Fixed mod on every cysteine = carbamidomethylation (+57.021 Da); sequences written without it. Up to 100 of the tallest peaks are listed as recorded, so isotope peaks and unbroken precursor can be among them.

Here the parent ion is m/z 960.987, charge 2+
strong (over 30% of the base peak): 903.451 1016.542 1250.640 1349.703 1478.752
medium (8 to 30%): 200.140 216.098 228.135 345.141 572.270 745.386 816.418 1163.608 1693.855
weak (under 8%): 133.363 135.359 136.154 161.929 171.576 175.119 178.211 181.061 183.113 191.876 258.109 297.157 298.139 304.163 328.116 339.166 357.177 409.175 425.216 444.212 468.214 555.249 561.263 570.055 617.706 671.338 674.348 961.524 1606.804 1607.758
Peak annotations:
  175.12 y1+
  304.16 y2+
  561.26 y4+
  674.35 y5+
  745.39 y6+
  816.42 y7+
  903.45 y8+
  1016.54 y9+
  1163.61 y10+
  1250.64 y11+
  1349.70 y12+
  1478.75 y13+
  1606.80 y14+
  1693.86 y15+
  228.14 b2+
  572.27 b5+
  671.34 b6+
  297.16 b3-H2O+
  298.14 b3-NH3+
  425.22 b4-H2O+
  200.14 a2+
  216.10 int. SQ
  258.11 int. QE
  339.17 int. QEV-H2O
  345.14 int. SQE
  357.18 int. QEV
  444.21 int. SQEV
Shortlist:
#1 NLSQEVSFLSAALQEER (99%)
PTMs: none
Elemental formula: C82H133N23O30
Calculated mass: 1919.9589 Da
Intensity explained: 93%
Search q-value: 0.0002

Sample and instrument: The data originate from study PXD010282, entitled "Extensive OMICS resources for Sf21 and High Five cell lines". Organisms in this study: Spodoptera frugiperda and Trichoplusia ni. Proteins were subjected to digestion with trypsin. Peaks come from MaxQuant's processed lists, in which most multiply charged fragments are given as 1+.